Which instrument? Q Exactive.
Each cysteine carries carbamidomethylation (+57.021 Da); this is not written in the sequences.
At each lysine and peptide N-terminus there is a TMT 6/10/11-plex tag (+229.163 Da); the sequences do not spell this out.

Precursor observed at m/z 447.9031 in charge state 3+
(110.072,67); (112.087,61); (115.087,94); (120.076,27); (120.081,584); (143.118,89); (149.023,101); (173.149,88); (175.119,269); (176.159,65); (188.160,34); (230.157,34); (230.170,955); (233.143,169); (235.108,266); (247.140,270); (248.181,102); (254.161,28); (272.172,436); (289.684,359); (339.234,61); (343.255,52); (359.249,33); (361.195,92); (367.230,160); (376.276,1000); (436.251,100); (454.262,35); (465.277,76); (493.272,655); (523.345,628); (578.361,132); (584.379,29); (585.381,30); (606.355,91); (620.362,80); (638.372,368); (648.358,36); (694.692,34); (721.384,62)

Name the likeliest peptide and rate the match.
#1 HS[Phospho]GIDFK (prob. 0.99)

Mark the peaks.
mz,ion
376.276,y1
230.170,whole tag
493.272,b3-H3PO4
523.345,y2
120.081,immonium F
638.372,y3
247.140,b3-H3PO4^2
367.230,b1
436.251,b2-H3PO4
361.195,b5-H3PO4^2
606.355,b4-H3PO4
620.362,y3-H2O
110.072,immonium H
721.384,b5-H3PO4
339.234,a1
359.249,y1-NH3

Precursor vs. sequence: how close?
Theoretical m/z 447.9038; mass error -1.5 ppm.

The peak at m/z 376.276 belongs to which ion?
Peak at m/z 376.276, assigned y1: the last residue (K), charge 1+.